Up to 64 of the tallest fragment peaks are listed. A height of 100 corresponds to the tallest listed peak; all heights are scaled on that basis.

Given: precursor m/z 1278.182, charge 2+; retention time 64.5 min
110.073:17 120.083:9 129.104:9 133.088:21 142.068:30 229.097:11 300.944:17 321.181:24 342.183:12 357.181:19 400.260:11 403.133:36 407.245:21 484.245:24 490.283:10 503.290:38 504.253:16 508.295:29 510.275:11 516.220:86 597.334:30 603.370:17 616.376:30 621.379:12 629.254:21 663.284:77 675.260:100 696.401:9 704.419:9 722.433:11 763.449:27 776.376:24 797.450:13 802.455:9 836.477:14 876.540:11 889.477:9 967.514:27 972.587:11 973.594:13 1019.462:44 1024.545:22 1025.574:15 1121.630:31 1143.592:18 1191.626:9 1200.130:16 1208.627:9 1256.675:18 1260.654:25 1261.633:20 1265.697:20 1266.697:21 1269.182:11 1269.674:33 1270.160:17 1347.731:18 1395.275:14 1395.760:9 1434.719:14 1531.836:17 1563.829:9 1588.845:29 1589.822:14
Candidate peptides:
  [Carbamyl]-ILHTLTNMGPSPEPNLTVLYSSK (confidence 0.80)
  other (confidence 0.20)
Labelled peaks:
H immonium 110.073
a1 129.104
y3 321.181
b3 407.245
y4 484.245
b4-H2O 490.283
b4 508.295
y5 597.334
b5-H2O 603.370
b5 621.379
y6 696.401
b6-H2O 704.419
b6 722.433
y7 797.450
b7 836.477
b8 967.514
b9 1024.545
y10 1121.630
y21++ 1143.592
y22-NH3++ 1191.626
y22++ 1200.130
b11 1208.627
precursor-H2O++ 1269.182
precursor-NH3++ 1269.674
y12 1347.731
b13 1434.719
y14 1531.836
y15 1588.845

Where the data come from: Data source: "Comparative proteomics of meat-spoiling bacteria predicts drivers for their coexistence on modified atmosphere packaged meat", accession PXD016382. The sample: material: bacterial cells; medium: meat simulation medium; time: exponential growth phase. Peptides were produced with trypsin as the protease. Instrument used: Q Exactive HF-X. Fragmentation used: HCD.